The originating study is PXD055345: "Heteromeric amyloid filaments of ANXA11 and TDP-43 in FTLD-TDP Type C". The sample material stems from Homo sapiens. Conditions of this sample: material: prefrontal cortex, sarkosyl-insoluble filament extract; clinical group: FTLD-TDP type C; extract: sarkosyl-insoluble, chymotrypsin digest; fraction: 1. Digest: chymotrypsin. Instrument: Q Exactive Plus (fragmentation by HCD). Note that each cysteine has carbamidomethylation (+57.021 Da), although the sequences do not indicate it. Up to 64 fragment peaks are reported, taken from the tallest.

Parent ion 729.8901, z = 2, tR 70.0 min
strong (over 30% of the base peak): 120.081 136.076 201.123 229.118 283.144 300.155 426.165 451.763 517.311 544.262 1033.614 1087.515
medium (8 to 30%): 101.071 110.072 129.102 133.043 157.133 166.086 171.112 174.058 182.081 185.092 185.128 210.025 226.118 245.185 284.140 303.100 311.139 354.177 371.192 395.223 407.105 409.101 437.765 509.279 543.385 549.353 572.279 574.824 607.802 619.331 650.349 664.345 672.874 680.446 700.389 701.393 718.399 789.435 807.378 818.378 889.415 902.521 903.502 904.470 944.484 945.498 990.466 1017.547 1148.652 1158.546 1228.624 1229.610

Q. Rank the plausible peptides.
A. {"FYDPQQHKVALL": "99%"}

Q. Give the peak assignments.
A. 245.185: y2 | 543.385: y5 | 680.446: y6 | 1033.614: y9 | 517.311: y9++ | 1148.652: y10 | 574.824: y10++ | 311.139: b2 | 426.165: b3 | 572.279: b9++ | 607.802: b10++ | 664.345: b11++ | 283.144: a2 | 354.177: int(PQQ) | 619.331: int(PQQHK) | 718.399: int(PQQHKV) | 101.071: imm. Q | 110.072: imm. H | 120.081: imm. F | 136.076: imm. Y
Probable second peptide in the scan: DLAAPTAEEAQRW/2 at m/z 729.35, with 229.118: b2 | 300.155: b3 | 371.192: b4 | 818.378: y6 | 889.415: y7 | 990.466: y8 | 1087.515: y9 | 1158.546: y10